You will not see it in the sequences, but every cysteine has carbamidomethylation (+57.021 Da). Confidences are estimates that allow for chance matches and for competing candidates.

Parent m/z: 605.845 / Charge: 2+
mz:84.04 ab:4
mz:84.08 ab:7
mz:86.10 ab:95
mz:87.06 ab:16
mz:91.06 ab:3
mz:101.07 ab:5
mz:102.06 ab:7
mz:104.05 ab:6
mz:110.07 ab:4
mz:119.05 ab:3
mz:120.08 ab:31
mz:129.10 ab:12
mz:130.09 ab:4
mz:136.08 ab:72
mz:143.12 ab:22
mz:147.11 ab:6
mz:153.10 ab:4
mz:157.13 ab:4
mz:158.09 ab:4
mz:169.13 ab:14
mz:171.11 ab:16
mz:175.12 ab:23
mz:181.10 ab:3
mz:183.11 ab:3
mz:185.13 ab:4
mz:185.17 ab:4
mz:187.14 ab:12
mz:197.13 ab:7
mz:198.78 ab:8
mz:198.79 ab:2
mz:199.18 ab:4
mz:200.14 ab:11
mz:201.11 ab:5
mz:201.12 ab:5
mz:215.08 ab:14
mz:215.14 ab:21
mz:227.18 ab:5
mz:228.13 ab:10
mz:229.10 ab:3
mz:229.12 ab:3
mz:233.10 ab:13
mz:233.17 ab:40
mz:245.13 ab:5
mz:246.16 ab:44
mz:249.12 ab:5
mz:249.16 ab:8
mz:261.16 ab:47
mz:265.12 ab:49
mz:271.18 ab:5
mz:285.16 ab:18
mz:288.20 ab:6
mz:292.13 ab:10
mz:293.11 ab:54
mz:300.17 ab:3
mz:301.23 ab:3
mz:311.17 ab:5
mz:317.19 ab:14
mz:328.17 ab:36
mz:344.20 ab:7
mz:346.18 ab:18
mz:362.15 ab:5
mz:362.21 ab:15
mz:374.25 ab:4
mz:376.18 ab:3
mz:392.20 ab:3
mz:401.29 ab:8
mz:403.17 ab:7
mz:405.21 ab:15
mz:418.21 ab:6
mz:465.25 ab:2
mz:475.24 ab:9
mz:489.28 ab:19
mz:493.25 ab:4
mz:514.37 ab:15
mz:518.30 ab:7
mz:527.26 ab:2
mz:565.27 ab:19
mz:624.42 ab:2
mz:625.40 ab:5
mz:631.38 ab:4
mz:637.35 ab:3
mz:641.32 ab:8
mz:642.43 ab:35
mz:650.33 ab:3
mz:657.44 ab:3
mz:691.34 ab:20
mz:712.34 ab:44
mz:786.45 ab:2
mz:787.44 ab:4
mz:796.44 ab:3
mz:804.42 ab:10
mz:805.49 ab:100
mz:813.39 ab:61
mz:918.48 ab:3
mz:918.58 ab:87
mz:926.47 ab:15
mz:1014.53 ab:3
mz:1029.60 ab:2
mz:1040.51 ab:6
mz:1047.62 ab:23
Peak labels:
805.49	y6
86.10	Imm-L/I
918.58	y7
136.08	Imm-Y
293.11	b2
265.12	a2
642.43	y5
175.12	y1
1047.62	y8
405.21	int IYQ
514.37	y4
401.29	y3
102.06	Imm-E
518.30	int IYQL
288.20	y2
101.07	Imm-Q
271.18	y2-NH3
625.40	y5-NH3
84.04	Imm-E-H2O
158.09	y1-NH3
1029.60	y8-H2O
Candidate: YEIYQLIIR
Confidence in the match: very strong
Formula: C58H91N13O15
Calculated mass: 1209.6758 Da
Share of listed intensity explained: 43%
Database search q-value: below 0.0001
Observed mass: 1209.675 Da
Likely also present: GLNLTFFGDAR (2+, m/z 605.81): b2 171.11, y2 246.16, b3 285.16, y4 418.21, y5 565.27, y6 712.34, y7 813.39, y8 926.47, y9 1040.51

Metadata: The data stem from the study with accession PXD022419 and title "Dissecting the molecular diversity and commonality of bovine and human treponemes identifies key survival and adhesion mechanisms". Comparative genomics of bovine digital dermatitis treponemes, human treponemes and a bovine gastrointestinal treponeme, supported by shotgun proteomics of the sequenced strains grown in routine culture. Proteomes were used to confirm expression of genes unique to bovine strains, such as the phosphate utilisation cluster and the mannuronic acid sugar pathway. Sample details: organism: Treponema phagedenis; material: cell pellet. Peptides were generated by digestion with trypsin. What were the spectra measured on? Q Exactive.